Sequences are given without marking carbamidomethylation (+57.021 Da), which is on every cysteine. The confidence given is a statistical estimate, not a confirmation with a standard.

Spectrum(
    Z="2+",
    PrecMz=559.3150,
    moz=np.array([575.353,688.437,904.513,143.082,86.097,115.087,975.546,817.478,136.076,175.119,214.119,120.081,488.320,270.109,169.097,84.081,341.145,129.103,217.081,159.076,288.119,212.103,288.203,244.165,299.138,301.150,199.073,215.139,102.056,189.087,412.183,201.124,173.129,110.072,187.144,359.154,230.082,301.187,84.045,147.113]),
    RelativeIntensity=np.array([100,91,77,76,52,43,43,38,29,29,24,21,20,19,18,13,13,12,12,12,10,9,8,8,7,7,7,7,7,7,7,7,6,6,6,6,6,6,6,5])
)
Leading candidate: AAASEISSLLR
Chance of being right: 0.99
Also possible: none found
Mods: none
Elemental formula: C47H84N14O17
Calculated monoisotopic mass: 1116.6139 Da
Precursor mass error: +1.4 ppm
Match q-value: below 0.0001
Order not shown by the fragments: S8-L9
Annotation:
- immonium E-H2O, 84.045
- immonium L/I, 86.097
- immonium E, 102.056
- a2, 115.087
- b2, 143.082
- internal AS, 159.076
- internal IS-CO, 173.129
- y1, 175.119
- internal SE-CO, 189.087
- internal SE-H2O, 199.073
- internal IS, 201.124
- b3, 214.119
- internal SE, 217.081
- internal ASE-H2O, 270.109
- internal ASE, 288.119
- y2, 288.203
- b4, 301.150
- internal AASE, 359.154
- b5-H2O, 412.183
- y4, 488.320
- y5, 575.353
- y6, 688.437
- y7, 817.478
- y8, 904.513
- y9, 975.546

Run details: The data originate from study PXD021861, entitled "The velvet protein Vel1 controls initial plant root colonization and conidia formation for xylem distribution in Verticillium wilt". The biological source of the sample is Verticillium dahliae JR2. Sample details: strain: JR2; material: mycelium; medium: potato dextrose medium; time: 72 h growth; extract: GFP-Trap affinity pull-down. The proteins had been digested by trypsin. The instrument used was Q Exactive HF. Fragment peaks have been charge-reduced to 1+ wherever their charge could be determined.